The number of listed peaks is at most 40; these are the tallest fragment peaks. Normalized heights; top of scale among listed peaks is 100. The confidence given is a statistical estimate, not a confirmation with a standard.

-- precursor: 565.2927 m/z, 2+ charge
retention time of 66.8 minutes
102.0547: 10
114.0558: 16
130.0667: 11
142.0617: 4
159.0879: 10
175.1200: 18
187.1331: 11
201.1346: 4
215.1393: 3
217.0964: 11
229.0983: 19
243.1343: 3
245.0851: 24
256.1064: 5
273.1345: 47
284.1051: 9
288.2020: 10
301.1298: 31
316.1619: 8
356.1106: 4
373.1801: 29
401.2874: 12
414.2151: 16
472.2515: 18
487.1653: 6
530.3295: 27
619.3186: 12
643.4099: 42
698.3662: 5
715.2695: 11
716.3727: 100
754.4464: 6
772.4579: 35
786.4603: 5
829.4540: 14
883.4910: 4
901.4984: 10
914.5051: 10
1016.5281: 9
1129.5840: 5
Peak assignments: y_1+ = 175.1200 | y_2+ = 288.2020 | y_3+ = 401.2874 | y_4+ = 530.3295 | y_5+ = 643.4099 | y_6+ = 772.4579 | y_7+ = 901.4984 | y_8+ = 1016.5281 | b_1+ = 114.0558 | b_4+ = 487.1653 | y_6-H2O+ = 754.4464 | y_7-H2O+ = 883.4910 | imm. E = 102.0547
Peptide: [+42.0106]-ADEELEILR
Certainty: 99%
Lower-ranked matches: none found
PTMs: acetylation on the N-terminus
Elemental formula: C48H80N12O19
Precursor mass error: +4.0 ppm
Share of listed intensity explained: 32%
Bond coverage: 8 of 8
Measured neutral mass: 1128.571 Da
Order taken from the database: none

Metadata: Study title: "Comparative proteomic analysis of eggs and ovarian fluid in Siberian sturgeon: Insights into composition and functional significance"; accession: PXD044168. Derived from Acipenser baerii. The digestion used trypsin. Which instrument? Orbitrap Exploris 480.